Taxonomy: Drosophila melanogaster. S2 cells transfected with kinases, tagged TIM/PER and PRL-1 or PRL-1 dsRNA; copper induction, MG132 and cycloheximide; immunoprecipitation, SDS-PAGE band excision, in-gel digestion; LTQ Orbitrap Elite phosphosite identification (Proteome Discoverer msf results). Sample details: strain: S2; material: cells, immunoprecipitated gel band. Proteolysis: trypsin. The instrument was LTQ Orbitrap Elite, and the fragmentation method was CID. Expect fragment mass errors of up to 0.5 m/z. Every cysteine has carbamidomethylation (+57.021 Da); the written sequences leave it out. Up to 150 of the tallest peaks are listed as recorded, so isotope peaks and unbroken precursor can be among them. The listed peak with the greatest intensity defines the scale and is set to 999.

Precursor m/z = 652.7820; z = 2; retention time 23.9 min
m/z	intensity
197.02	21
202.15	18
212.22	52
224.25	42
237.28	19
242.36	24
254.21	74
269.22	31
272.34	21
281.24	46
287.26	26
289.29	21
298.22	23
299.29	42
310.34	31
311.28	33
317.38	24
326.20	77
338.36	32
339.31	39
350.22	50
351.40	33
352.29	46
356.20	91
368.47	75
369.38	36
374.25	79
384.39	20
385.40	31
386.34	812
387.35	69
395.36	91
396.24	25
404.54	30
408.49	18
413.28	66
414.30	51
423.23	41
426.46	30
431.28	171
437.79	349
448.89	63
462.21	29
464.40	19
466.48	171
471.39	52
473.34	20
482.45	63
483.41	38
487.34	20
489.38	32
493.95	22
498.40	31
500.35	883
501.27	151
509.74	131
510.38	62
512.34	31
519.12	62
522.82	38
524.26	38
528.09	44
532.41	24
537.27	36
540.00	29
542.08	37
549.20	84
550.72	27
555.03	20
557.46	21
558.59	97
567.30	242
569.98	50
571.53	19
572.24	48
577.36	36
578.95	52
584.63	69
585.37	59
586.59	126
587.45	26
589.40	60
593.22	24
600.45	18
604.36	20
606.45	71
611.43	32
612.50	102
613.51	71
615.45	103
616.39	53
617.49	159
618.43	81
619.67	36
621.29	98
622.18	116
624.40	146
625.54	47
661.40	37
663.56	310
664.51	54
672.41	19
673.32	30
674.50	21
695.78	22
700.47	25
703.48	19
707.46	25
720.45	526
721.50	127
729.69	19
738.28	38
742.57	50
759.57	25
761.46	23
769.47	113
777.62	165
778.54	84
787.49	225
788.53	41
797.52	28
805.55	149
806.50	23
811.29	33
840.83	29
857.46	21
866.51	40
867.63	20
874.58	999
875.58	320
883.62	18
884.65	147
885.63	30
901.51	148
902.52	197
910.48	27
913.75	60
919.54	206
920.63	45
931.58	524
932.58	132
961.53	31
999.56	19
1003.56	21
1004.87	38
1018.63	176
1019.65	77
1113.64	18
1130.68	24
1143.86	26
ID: GGGDSGPGGYNPNR - 99%
Modified residues: none | Elemental formula: C52H77N19O21 | Theoretical neutral mass: 1303.5541 Da | Precursor error: -3.6 ppm | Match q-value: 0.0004 | Neutral mass: 1303.549 Da
Explained peaks:
y2: 289.29
y3: 386.34
y4: 500.35
y5: 663.56
y6: 720.45
y7: 777.62
y8: 874.58
y8(2+): 437.79
y9: 931.58
y9(2+): 466.48
y10: 1018.63
b4: 287.26
b5: 374.25
b6: 431.28
b8: 585.37
b10: 805.55
b11: 919.54
b13: 1130.68
y11-18(2+): 558.59
y13-18(2+): 615.45
b4-18: 269.22
b5-18: 356.20
b6-18: 413.28
b7-18: 510.38
b10-18: 787.49
b11-18: 901.51
b11-17: 902.52
b12-17: 999.56
b8-18 or y11(2+): 567.30
b9-18 or y13(2+): 624.40
y3 M+1: 387.35
y4 M+1: 501.27
y5 M+1: 664.51
y6 M+1: 721.50
y7 M+1: 778.54
b10-18 M+1: 788.53
b10 M+1: 806.50
y8 M+1: 875.58
b11 M+1: 920.63
y9 M+1: 932.58
y10 M+1: 1019.65